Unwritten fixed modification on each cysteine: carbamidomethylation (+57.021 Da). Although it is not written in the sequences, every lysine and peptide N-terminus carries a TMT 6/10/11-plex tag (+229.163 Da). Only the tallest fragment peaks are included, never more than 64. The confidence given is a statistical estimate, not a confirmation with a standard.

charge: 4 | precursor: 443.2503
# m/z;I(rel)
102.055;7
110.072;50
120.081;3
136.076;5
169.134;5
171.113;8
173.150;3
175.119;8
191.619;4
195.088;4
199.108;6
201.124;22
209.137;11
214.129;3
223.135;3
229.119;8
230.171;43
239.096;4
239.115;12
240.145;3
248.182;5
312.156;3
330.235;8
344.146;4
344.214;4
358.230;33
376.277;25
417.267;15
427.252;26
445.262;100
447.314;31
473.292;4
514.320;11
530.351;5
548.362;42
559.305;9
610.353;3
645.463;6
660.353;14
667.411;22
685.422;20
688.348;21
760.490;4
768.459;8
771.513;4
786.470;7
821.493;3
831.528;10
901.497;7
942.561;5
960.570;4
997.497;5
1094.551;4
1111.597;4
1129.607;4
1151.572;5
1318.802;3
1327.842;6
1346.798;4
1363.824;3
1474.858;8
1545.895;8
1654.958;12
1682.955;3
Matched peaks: 376.277 (y1+); 447.314 (y2+); 548.362 (y3+); 685.422 (y4+); 786.470 (y5+); 901.497 (y6+); 1129.607 (y8+); 358.230 (b1+); 445.262 (b2+); 530.351 (y3-H2O+); 667.411 (y4-H2O+); 768.459 (y5-H2O+); 1111.597 (y8-H2O+); 427.252 (b2-H2O+); 330.235 (a1+); 417.267 (a2+); 514.320 (a3+); 201.124 (internal DI-CO); 229.119 (internal DI); 239.115 (internal TH); 312.156 (internal PVD); 344.146 (internal DID); 110.072 (imm(H)); 230.171 (cleaved tag)
Suggested sequence: QSPVDIDTHTAK, 99%
PTMs: only the fixed ones
Molecular formula: C71[13C]8H130N18[15N]2O25
Calculated mass: 1768.9725 Da
Explained intensity: 69%
Backbone bonds with an ion: 9 of 11
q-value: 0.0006
Taxon: Homo sapiens
Neutral mass: 1768.972 Da

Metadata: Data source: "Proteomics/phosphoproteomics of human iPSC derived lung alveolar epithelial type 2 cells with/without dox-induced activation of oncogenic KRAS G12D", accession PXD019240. The sample comes from Homo sapiens. Experimental condition: strain: iPSC line with NKX2-1 GFP and SFTPC tdTomato reporters; material: iPSC-derived alveolar epithelial type 2 cells; genotype: doxycycline-inducible KRAS G12D in AAVS1; extract: whole proteome; tmt mix: doxycycline vs vehicle. Cleavage enzyme: trypsin. For these measurements the instrument was Q Exactive HF-X. Fragment m/z values are singly charged equivalents where a charge could be assigned, and as recorded otherwise.